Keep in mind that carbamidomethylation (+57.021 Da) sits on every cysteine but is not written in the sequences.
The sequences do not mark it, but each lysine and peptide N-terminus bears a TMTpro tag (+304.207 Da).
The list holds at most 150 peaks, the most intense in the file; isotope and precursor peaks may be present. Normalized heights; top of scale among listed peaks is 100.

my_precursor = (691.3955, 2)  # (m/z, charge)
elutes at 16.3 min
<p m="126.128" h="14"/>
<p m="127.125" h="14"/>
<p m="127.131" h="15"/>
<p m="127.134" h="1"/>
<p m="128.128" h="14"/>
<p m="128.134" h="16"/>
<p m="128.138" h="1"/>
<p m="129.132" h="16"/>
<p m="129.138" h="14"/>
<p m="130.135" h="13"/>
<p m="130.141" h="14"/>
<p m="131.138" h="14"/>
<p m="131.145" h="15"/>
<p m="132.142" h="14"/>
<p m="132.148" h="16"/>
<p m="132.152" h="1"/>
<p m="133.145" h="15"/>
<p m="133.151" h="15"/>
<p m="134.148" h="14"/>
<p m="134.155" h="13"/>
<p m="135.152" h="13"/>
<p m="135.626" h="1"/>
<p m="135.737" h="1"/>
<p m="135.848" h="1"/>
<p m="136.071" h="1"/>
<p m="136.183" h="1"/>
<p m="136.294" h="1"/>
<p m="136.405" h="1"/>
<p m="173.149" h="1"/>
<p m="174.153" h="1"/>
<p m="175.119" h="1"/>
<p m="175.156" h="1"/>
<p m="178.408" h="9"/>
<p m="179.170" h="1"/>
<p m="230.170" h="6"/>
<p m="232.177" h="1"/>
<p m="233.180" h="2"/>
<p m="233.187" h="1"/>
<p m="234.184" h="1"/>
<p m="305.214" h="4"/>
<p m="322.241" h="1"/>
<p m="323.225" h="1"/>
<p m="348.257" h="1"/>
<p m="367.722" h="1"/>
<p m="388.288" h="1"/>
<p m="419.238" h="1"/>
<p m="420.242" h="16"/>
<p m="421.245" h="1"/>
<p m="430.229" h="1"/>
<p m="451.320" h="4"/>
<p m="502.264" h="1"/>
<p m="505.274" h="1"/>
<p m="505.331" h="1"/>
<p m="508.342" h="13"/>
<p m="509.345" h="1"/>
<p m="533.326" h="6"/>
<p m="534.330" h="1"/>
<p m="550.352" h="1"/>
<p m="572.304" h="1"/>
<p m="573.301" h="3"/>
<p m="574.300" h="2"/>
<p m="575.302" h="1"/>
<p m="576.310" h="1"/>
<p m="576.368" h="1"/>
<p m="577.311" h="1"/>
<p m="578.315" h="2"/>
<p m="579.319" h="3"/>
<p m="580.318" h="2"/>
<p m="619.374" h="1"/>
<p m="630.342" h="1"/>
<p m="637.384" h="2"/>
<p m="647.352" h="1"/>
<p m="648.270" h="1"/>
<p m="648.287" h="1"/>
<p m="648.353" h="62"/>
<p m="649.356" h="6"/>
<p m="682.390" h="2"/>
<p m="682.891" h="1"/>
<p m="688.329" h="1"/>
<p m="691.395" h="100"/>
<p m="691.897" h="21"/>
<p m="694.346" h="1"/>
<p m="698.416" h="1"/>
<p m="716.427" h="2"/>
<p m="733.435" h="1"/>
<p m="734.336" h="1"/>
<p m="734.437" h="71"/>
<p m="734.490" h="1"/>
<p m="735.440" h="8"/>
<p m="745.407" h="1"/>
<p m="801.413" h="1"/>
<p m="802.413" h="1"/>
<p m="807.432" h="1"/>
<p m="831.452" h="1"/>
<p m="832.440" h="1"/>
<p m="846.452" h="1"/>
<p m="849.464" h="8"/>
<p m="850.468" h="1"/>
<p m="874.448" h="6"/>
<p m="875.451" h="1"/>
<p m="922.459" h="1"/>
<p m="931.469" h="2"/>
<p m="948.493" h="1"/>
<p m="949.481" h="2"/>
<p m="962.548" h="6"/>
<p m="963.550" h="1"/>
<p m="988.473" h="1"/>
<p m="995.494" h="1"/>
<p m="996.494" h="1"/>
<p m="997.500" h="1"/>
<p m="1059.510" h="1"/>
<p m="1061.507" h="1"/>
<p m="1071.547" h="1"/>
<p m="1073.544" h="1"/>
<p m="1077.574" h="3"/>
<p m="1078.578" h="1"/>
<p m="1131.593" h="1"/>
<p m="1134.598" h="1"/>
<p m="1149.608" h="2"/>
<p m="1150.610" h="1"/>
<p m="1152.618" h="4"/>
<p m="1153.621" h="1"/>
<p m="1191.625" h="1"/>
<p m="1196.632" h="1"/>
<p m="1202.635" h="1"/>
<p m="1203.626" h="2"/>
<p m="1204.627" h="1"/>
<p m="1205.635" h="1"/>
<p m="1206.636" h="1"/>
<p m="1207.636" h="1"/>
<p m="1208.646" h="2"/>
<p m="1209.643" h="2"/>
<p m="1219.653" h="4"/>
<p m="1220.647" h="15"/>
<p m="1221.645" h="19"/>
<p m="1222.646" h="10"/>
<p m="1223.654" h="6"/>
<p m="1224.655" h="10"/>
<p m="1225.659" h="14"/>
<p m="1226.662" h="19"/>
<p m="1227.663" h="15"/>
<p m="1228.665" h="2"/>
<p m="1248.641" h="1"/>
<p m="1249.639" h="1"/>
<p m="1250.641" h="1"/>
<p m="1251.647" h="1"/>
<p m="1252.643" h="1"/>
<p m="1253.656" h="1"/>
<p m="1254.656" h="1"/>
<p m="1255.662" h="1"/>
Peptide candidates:
1) DIDPEGK (99%)
Elemental formula: C48[13C]14H102N10[15N]4O20; Intensity explained: 75%; Backbone bonds with an ion: 6 of 6; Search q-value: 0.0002; Protein: DNA-directed RNA polymerases I, II, and III subunit RPABC3 (POLR2H, P52434); Organism: Homo sapiens; Measured neutral mass: 1380.776 Da
Peak identities:
451.320,y1
508.342,y2
637.384,y3
734.437,y4
367.722,y4^2
849.464,y5
962.548,y6
420.242,b1
533.326,b2
648.353,b3
745.407,b4
874.448,b5
931.469,b6
619.374,y3-18
716.427,y4-18
831.452,y5-18
832.440,y5-17
630.342,b3-18
505.331,a2
846.452,a5
682.390,p-18^2
691.395,p^2
305.214,intact tag
126.128,reporter
127.125,reporter
127.131,reporter
127.134,reporter
128.128,reporter
128.134,reporter
128.138,reporter
129.132,reporter
129.138,reporter
130.135,reporter
130.141,reporter
131.138,reporter
131.145,reporter
132.142,reporter
132.148,reporter
132.152,reporter
133.145,reporter
133.151,reporter
134.148,reporter
134.155,reporter
135.152,reporter
421.245,b1 isotope
509.345,y2 isotope
534.330,b2 isotope
649.356,b3 isotope
682.891,p-18^2 isotope
691.897,p^2 isotope
735.440,y4 isotope
850.468,y5 isotope
875.451,b5 isotope
963.550,y6 isotope

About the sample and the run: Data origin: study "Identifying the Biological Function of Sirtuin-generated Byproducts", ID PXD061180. Material from Homo sapiens was analysed. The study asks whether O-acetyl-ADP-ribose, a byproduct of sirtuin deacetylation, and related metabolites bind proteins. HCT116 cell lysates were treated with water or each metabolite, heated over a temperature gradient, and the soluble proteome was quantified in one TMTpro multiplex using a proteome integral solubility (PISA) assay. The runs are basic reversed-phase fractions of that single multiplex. Experimental condition: strain: HCT116; material: cell lysate; extract: soluble fraction after 48-58 °C heat gradient; multiplexed treatments: water control, O-acetyl-ADP-ribose, ADP-ribose, nicotinamide, NAD, AMP (1 mM each). The protease here was trypsin. Instrument: Orbitrap Fusion Lumos, HCD.